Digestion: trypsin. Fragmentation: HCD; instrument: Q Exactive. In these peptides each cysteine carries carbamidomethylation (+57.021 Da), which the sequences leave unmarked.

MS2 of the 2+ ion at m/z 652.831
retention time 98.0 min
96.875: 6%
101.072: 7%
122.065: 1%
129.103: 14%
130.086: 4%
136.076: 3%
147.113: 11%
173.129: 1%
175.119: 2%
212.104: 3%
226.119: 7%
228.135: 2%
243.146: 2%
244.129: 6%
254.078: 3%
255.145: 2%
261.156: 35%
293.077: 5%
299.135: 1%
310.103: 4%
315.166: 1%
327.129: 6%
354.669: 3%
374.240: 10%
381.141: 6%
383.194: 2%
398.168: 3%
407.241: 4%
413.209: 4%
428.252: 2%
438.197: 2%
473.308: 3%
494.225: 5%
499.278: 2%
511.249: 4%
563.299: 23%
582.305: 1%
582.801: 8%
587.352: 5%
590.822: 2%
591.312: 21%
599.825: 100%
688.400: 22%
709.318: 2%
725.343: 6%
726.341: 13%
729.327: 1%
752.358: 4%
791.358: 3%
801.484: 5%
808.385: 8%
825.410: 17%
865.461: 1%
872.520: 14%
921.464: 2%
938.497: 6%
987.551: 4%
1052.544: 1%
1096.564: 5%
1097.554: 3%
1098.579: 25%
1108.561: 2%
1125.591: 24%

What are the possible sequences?
#1 [+42.0106]-M[+15.9949]QDAITNVINK	99%

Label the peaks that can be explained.
y1 147.113
y2 261.156
y3 374.240
y4 473.308
y5 587.352
y6 688.400
y7 801.484
y8 872.520
y9 987.551
y1-H2O 129.103
y1-NH3 130.086
y2-H2O 243.146
y2-NH3 244.129
y8-NH3^2+ 428.252
y10-NH3 1098.579
int(TNV) 315.166
immonium Q 101.072

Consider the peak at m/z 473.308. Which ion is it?
m/z 473.308 = y4; the last 4 residues (VINK), charge 1+.

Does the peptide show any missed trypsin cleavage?
It has none.

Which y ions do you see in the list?
y1, y2, y3, y4, y5, y6, y7, y8 and y9.